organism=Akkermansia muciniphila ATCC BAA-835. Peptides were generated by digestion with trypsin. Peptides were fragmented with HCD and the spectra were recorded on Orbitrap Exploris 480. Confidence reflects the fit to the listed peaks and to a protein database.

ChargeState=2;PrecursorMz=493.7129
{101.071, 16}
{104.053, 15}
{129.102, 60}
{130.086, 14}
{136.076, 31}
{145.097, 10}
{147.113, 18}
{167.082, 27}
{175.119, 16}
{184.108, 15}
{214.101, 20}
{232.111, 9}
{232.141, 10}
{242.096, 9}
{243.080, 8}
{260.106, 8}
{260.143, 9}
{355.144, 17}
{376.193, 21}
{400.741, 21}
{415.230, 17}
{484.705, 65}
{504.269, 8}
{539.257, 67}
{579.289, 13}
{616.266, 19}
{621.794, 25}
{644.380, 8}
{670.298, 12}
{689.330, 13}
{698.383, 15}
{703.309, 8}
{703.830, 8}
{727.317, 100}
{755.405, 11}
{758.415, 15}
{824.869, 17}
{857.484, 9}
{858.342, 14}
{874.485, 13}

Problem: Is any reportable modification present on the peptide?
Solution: Negative.

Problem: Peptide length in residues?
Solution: Length: 8 residues.

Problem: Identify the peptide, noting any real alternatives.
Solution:
1. QMGMYNSR (prob. 99%)

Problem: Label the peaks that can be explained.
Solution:
- 727.32: y6
- 539.26: y4
- 484.71: precursor-H2O(2+)
- 136.08: immonium Y
- 376.19: y3
- 101.07: a1
- 175.12: y1
- 104.05: immonium M
- 670.30: y5
- 232.11: a2
- 242.10: b2-H2O
- 243.08: b2-NH3
- 260.11: b2

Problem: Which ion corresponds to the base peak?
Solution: That's y6 at m/z 727.317, in other words the last 6 residues (GMYNSR), charge 1+.

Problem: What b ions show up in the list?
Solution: b2.

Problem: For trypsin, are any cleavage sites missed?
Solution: The peptide contains none.

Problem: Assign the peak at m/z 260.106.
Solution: The m/z 260.106 peak is b2, meaning the first 2 residues (QM), charge 1+.